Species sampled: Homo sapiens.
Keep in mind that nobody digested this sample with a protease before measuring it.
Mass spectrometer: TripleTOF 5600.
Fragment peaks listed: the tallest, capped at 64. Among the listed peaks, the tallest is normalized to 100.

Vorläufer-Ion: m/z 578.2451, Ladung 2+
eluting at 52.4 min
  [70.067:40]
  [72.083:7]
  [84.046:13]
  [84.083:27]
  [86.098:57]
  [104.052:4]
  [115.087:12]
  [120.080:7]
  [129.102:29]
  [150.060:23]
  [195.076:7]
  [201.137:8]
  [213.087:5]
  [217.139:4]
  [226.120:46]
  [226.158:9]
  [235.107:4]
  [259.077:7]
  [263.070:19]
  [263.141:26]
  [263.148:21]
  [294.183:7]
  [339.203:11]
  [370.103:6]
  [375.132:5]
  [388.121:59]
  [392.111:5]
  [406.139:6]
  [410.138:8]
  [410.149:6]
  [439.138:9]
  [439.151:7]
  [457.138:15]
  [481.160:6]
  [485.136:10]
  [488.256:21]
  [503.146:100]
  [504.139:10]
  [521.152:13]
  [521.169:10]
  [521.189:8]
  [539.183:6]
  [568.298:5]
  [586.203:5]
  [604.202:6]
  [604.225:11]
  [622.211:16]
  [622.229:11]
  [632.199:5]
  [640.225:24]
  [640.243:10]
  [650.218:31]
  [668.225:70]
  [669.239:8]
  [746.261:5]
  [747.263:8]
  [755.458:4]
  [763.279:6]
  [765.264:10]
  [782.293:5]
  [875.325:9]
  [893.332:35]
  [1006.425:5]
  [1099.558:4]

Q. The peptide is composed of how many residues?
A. The peptide has 9 residues.

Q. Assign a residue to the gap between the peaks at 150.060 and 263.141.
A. The gap amounts to 113.081; the matching residue is leucine or isoleucine (L/I) at residue mass 113.084.

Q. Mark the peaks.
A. {"b4-H2O": 503.15, "b5": 668.23, "b3-H2O": 388.12, "L/I immonium": 86.10, "PQ internal": 226.12, "P immonium": 70.07, "b7": 893.33, "b5-H2O": 650.22, "y2": 263.14, "a5": 640.23, "y1": 150.06, "y4": 488.26, "M(ox)D internal": 263.07, "b4": 521.15, "PQL internal": 339.20, "b5-CH4SO": 604.23, "b6": 765.26, "b7-H2O": 875.33, "b6-H2O": 747.26, "M(ox)DF internal": 410.14, "F immonium": 120.08, "EM(ox)DF internal": 539.18, "EM(ox)D internal": 392.11, "b8": 1006.43, "M immonium": 104.05}

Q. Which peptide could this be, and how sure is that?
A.
1) EEM(ox)DFPQLM | almost certain, 99%

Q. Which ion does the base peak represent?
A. Peak m/z 503.146 -> b4-H2O: the first 4 residues (EEMD), charge 1+ after loss of water.